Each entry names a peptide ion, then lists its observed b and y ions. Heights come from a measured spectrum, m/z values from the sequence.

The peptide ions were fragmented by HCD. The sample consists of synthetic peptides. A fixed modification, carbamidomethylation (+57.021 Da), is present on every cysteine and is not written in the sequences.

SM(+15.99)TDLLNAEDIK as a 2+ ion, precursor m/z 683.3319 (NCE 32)
147.113	29	y1
235.075	100	b2
260.197	49	y2
336.122	16	b3
375.224	26	y3
451.149	29	b4
458.261	1	y8^2
504.266	20	y4
564.233	10	b5
566.298	1	y10^2
575.304	34	y5
639.816	1	y11^2
677.317	4	b6
689.346	71	y6
791.360	1	b7
802.430	70	y7
862.398	1	b8
915.515	35	y8
991.440	1	b9
1030.542	36	y9
1131.589	78	y10

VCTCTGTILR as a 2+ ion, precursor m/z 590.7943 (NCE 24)
175.119	6	y1
260.106	57	b2
288.203	6	y2
361.154	8	b3
401.287	2	y3
461.245	6	y8^2
502.335	2	y4
541.260	46	y9^2
559.356	19	y5
660.404	20	y6
820.435	31	y7
921.482	100	y8
1081.513	7	y9

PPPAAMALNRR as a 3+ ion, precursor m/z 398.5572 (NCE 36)
175.119	31	y1
195.113	6	b2
331.220	1	y2
380.716	5	y6^2
416.235	15	y7^2
434.240	1	b5
445.263	1	y3
451.753	33	y8^2
500.279	100	y9^2
548.806	13	y10^2
558.347	1	y4
629.384	4	y5
760.425	4	y6
831.462	5	y7
902.499	5	y8
999.552	4	y9

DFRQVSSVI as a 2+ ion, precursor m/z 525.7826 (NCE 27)
132.102	77	y1
231.170	23	y2
274.135	6	b4^2
323.669	9	b5^2
367.185	8	b6^2
410.701	13	b7^2
419.204	7	b3
460.235	8	b8^2
646.331	31	b5
733.363	28	b6
820.395	84	b7
919.463	100	b8

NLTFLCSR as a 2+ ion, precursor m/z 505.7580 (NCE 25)
175.119	1	y1
228.134	29	b2
262.151	2	y2
268.136	1	y4^2
329.182	8	b3
341.671	2	y5^2
392.195	3	y6^2
422.182	10	y3
448.737	2	y7^2
476.250	1	b4
535.266	19	y4
589.334	1	b5
682.334	42	y5
783.382	100	y6
896.466	1	y7

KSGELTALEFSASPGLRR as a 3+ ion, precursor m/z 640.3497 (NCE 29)
175.119	8	y1
216.134	5	b2
258.145	1	b5^2
299.693	3	y5^2
343.209	2	y6^2
402.198	3	b4
422.243	1	y8^2
465.251	1	b9^2
495.778	8	y9^2
501.326	1	y4
515.282	2	b5
538.785	1	b10^2
560.299	4	y10^2
598.378	4	y5
616.330	2	b6
616.841	5	y11^2
652.359	9	y12^2
685.410	2	y6
687.367	3	b7
702.883	20	y13^2
756.448	1	y7
759.425	17	y14^2
800.451	2	b8
823.947	5	y15^2
843.480	2	y8
852.457	43	y16^2
872.965	1	b17^2
895.973	100	y17^2
929.494	4	b9
990.548	1	y9

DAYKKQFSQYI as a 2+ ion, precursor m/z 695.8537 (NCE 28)
132.102	13	y1
187.071	35	b2
295.165	100	y2
350.135	20	b3
423.224	9	y3
478.230	4	b4
484.745	7	b8^2
510.256	8	y4
521.290	9	y8^2
548.775	34	b9^2
602.822	30	y9^2
606.325	15	b5
630.306	56	b10^2
638.340	29	y10^2
657.324	5	y5
734.383	24	b6
785.383	5	y6
881.452	31	b7
913.478	40	y7
968.484	21	b8
1041.573	23	y8
1096.542	48	b9
1204.636	8	y9
1259.605	3	b10

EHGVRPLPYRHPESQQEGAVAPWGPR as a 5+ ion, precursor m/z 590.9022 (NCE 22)
258.140	1	y4^2
267.109	1	b2
272.172	1	y2
306.666	53	y5^2
329.193	5	y3
342.185	15	y6^2
391.719	2	y7^2
455.748	1	y9^2
515.273	7	y4
523.608	1	b13^3
595.304	4	b15^3
603.331	1	b10^2
612.325	86	y5
637.991	7	b16^3
671.860	1	b11^2
681.005	8	b17^3
683.362	24	y6
689.005	1	y18^3
700.012	46	b18^3
723.691	100	b19^3
756.714	27	b20^3
780.393	9	b21^3
782.431	8	y7
784.908	1	b13^2
853.468	1	y8
892.453	1	b15^2
910.489	2	y9
956.482	1	b16^2
1049.514	1	b18^2
1085.033	6	b19^2

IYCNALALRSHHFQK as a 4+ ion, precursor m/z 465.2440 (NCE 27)
147.113	15	y1
275.171	7	y2
277.155	16	b2
280.153	9	y4^2
412.904	4	y10^3
422.240	11	y3
474.597	2	y12^3
526.791	10	y8^2
527.940	78	y13^3
528.602	33	b13^3
551.228	4	b4
559.299	9	y4
562.310	63	y9^2
571.288	7	b14^3
582.295	76	y14^3
618.852	42	y10^2
622.265	8	b5
654.370	53	y11^2
711.392	100	y12^2
718.864	4	b12^2
783.390	4	y6
791.407	41	y13^2
792.399	15	b13^2

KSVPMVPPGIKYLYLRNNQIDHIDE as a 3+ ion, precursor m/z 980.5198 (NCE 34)
148.060	5	y1
216.134	17	b2
263.087	7	y2
315.203	60	b3
376.171	3	y3
513.230	44	y4
543.296	13	b5
628.257	18	y5
642.364	35	b6
836.470	6	b8
893.491	50	b9
903.444	3	y14^2
967.492	3	y15^2
1052.545	4	y17^2
1101.071	20	y18^2
1149.598	100	y19^2
1156.651	3	b20^2
1199.132	6	y20^2
1214.164	7	b21^2
1313.178	18	y22^2